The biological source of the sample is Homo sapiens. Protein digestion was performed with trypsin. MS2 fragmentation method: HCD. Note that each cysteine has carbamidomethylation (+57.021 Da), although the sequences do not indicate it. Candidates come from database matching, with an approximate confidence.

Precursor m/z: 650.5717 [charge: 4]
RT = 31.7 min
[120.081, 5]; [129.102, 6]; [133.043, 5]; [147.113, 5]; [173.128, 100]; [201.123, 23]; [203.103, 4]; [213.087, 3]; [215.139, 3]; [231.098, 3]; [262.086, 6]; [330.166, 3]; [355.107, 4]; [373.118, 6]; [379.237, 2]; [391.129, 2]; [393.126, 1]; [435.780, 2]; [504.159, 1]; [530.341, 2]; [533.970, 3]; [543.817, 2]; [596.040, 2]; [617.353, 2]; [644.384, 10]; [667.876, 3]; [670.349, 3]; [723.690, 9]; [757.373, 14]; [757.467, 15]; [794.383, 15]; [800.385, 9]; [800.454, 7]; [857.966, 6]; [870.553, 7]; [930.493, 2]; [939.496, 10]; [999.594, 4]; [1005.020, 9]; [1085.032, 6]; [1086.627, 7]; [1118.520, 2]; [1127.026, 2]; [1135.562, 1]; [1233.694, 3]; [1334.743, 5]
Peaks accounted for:
147.113	y1
530.341	y4
644.384	y5
757.467	y6
379.237	y6^2
870.553	y7
435.780	y7^2
999.594	y8
1086.627	y9
543.817	y9^2
1233.694	y10
617.353	y10^2
1334.743	y11
667.876	y11^2
800.454	y13^2
533.970	y13^3
857.966	y14^2
939.496	y15^2
1005.020	y16^2
670.349	y16^3
1085.032	y17^2
723.690	y17^3
1135.562	y18^2
757.373	y18^3
800.385	y19^3
201.123	b2
330.166	b3
129.102	y1-H2O
930.493	y15-H2O^2
173.128	a2
203.103	internal ET-CO
213.087	internal ET-H2O
231.098	internal ET
262.086	internal TC
373.118	internal ETC-H2O
391.129	internal ETC
393.126	internal TCM
120.081	F immonium
133.043	C(cam) immonium
Interpretation: SLETCMYDHKTFSEILNRVQK
Est. probability: 0.99
Calculated monoisotopic mass: 2598.2570 Da
Precursor error: +0.3 ppm
Intensity explained: 92%
From protein: Cytoplasmic dynein 1 heavy chain 1 (DYNC1H1, Q14204)
Position in protein: 863-883
Protein's organism: Homo sapiens
Precursor neutral mass: 2598.258 Da
Order not fixed by the main ion series: S1-L2, H9-K10, R18-Q20